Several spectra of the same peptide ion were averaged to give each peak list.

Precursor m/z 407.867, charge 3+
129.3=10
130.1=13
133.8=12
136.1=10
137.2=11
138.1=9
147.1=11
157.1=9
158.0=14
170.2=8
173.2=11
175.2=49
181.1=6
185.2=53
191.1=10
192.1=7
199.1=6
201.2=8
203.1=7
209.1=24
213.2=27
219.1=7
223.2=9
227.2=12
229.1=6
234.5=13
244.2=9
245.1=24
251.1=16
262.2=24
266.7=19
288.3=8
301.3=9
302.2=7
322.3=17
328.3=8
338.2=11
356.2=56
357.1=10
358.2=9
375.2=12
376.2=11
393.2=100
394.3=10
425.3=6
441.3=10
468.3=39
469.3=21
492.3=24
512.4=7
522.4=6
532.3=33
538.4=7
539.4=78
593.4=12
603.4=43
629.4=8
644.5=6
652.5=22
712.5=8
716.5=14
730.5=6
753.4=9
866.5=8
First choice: FAHLC[Carbamidomethyl]TVMSR
Posterior probability: 99%
PTMs: carbamidomethylation on C5
Backbone bonds with an ion: 8 of 9
Ions assigned: 175.2: y1, 262.2: y2, 393.2: y3, 492.3: y4, 593.4: y5, 753.4: y6, 866.5: y7, 219.1: b2, 356.2: b3, 629.4: b5, 730.5: b6, 157.1: y1-H2O, 244.2: y2-H2O, 375.2: y3-H2O, 201.2: b2-H2O, 338.2: b3-H2O, 191.1: a2, 328.3: a3, 441.3: a4, 357.1: b3 M+1, 394.3: y3 M+1

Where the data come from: The origin of the sample is Zea mays. Fragmented by HCD. Fragment m/z values are accurate only to about 0.5.